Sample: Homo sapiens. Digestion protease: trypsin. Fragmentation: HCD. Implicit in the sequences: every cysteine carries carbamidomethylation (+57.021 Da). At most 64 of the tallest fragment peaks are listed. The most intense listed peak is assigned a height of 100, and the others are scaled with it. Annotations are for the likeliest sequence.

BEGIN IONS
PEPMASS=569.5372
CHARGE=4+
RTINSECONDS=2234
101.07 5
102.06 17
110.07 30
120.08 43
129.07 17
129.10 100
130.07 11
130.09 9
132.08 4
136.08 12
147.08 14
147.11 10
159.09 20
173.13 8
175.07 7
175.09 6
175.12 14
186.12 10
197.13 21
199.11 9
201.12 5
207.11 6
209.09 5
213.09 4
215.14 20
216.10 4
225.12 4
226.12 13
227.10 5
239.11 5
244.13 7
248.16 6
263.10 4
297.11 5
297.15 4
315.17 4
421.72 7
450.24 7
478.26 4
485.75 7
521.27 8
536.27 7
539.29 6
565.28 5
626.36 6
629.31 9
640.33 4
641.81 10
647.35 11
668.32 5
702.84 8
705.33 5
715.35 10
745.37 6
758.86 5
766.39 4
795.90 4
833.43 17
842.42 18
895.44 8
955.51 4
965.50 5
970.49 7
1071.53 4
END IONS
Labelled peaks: 147.11 y1+, 248.16 y2+, 647.35 y5+, 833.43 y6+, 970.49 y7+, 485.75 y7++, 1071.53 y8+, 536.27 y8++, 629.31 y9++, 702.84 y10++, 895.44 y14++, 129.10 y1-H2O+, 130.09 y1-NH3+, 225.12 b2-H2O+, 539.29 b5-H2O+, 668.32 b6-H2O+, 102.06 a1+, 215.14 a2+, 565.28 precursor-NH3++++, 315.17 int(DKA), 110.07 immonium H, 120.08 immonium F, 159.09 immonium W
Peptide call: EIDKAEGKFWTHWNRETK (almost certain)
Mods: none; Calculated monoisotopic mass: 2274.1182 Da; Error: +0.7 ppm; Explained intensity: 53%; Backbone bonds with an ion: 9 of 17; From protein: Splicing factor 3A subunit 2 (SF3A2, Q15428); Position in protein: 187-204; Species: Homo sapiens; Observed mass: 2274.120 Da